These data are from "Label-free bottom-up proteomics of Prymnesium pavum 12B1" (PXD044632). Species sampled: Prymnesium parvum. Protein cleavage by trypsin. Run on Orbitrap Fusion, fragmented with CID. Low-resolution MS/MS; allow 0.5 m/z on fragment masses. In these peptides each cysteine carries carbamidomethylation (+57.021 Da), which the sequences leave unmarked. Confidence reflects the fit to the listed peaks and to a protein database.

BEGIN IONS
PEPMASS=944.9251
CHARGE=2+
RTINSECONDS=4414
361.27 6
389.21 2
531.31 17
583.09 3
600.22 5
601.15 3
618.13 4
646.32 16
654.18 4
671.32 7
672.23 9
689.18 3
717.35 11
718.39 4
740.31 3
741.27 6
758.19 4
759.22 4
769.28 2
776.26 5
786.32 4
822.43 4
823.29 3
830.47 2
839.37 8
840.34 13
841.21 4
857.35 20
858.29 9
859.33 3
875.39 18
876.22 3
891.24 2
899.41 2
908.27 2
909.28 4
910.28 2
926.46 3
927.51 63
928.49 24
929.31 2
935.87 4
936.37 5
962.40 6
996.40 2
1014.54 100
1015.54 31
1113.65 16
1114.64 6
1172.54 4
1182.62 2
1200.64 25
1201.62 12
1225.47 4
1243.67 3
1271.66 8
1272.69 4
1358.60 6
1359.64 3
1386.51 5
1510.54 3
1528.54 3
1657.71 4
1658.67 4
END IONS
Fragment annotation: 1014.54 = y10; 927.51 = y9; 1015.54 = y10 isotope; 1200.64 = y12; 928.49 = y9 isotope; 857.35 = b9-18; 875.39 = b9; 531.31 = y5; 1113.65 = y11; 646.32 = y6; 1201.62 = y12 isotope; 717.35 = y7; 672.23 = b7-17; 1271.66 = y13; 671.32 = b7-18; 361.27 = y3; 1358.60 = b14; 1114.64 = y11 isotope; 962.40 = b10; 776.26 = b8; 600.22 = b6-18; 618.13 = b6; 1272.69 = y13 isotope; 1657.71 = b17; 1225.47 = b13-18; 1172.54 = b12; 759.22 = b8-17; 1658.67 = b17 isotope; 758.19 = b8-18; 718.39 = y7 isotope; 876.22 = b9 isotope; 689.18 = b7; 1243.67 = b13; 1359.64 = b14 isotope; 1182.62 = y12-18; 389.21 = b4; 830.47 = y8
Suggested sequence: SADDNDASVSPLADGIEGR (prob. 99%)
Calculated mass: 1887.8446 Da; Error: -4.8 ppm; Share of listed intensity explained: 81%; Protein match: Translation initiation factor IF-2, chloroplastic (AB1Y20_008484, A0AB34IRM9); Position in protein: 106-124; Organism: Prymnesium parvum